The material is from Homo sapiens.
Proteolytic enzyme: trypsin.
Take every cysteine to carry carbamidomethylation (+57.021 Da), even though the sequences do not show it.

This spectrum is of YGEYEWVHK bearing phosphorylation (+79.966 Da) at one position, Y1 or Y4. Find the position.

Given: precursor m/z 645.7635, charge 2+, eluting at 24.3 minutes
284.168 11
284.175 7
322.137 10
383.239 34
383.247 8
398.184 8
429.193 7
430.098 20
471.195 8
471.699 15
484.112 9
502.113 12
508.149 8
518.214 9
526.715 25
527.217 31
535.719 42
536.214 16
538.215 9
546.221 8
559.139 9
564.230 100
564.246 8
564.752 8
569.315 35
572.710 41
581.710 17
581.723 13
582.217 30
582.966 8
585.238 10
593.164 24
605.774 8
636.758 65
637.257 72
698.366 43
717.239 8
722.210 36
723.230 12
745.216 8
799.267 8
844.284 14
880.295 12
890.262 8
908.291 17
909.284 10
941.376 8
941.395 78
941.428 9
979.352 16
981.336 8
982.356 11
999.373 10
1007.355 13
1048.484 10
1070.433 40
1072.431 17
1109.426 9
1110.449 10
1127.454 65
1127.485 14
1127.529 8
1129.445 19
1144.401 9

The modification must be on Y4, not on Y1, to fit y8^2 at 564.230, y6 at 941.395 and y8 at 1127.454. Y4 carries the modification: YGEY[+79.9663]EWVHK.

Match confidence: very strong
Fragment annotation: 284.175 y2 +HK, 383.239 y3 +V, 569.315 y4 +W, 698.366 y5 +E, 941.395 y6 +Y[+79.9663], 471.195 y6^2, 1070.433 y7 +E, 535.719 y7^2, 1127.454 y8 +G, 564.230 y8^2, 593.164 b4, 722.210 b5 +E, 908.291 b6 +W, 1007.355 b7 +V, 1144.401 b8 +H, 572.710 b8^2, 526.715 y7-H2O^2, 527.217 y7-NH3^2, 1109.426 y8-H2O, 1110.449 y8-NH3, 890.262 b6-H2O, 322.137 a3, 880.295 a6, 979.352 a7, 636.758 precursor-H2O^2, 637.257 precursor-NH3^2, 430.098 int GEY[+79.9663], 559.139 int GEY[+79.9663]E